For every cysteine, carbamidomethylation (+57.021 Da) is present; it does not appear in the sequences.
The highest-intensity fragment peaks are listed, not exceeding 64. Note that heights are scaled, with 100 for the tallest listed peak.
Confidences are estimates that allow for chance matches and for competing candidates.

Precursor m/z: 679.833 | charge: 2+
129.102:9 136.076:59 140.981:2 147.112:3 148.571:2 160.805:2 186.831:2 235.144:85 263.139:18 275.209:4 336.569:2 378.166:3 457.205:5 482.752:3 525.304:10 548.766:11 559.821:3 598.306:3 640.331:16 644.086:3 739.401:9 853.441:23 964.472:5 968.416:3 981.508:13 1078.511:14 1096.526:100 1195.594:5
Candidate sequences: {"YVDQNVDSYKK": 0.99}
Elemental formula: C60H91N15O21 | Bond coverage: 9 of 10 | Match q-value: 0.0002 | Source protein: Cytosolic non-specific dipeptidase (LOC113492664, A0A7E5VCN0) | Location: 12-22 | Protein's organism: Trichoplusia ni | Measured neutral mass: 1357.651 Da | Order not shown by the fragments: S8-Y9
Peak assignments: 147.112: y1, 275.209: y2, 525.304: y4, 640.331: y5, 739.401: y6, 853.441: y7, 981.508: y8, 1096.526: y9, 548.766: y9^2, 1195.594: y10, 598.306: y10^2, 263.139: b2, 378.166: b3, 129.102: y1-H2O, 964.472: y8-NH3, 1078.511: y9-H2O, 235.144: a2, 457.205: int VDQN, 136.076: imm Y

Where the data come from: Species in the dataset: Spodoptera frugiperda and Trichoplusia ni. Sample conditions: strain: High Five; material: cells; extract: tryptic peptides, high pH reversed-phase prefractionated; method: MaxQuant Andromeda peak list, HCD FTMS. enzyme=trypsin. Fragment m/z values are singly charged equivalents where a charge could be assigned, and as recorded otherwise.